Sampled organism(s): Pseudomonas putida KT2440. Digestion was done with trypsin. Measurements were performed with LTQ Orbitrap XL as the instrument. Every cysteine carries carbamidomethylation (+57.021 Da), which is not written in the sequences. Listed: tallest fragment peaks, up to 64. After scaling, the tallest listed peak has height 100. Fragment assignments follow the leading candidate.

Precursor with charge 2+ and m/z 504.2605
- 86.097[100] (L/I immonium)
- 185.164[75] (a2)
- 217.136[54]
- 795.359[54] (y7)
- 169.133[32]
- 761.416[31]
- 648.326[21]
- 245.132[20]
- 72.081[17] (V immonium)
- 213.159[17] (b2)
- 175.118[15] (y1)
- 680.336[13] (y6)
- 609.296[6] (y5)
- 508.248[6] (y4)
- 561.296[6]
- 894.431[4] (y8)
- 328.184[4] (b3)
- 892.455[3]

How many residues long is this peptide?
A total of 9 residues.

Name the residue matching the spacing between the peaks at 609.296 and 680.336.
Subtraction gives 71.040, which matches the residue mass of alanine (A) (71.037).

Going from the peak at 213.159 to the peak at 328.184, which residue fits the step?
The gap amounts to 115.025; the matching residue is aspartate (D) at residue mass 115.027.

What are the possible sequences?
  LVDATFADR 0.99
Likely also present: IMLSGEVTR, charge 2, m/z 503.27; its peaks: b2 245.132, y5 561.296, y6 648.326, y7 761.416, y8 892.455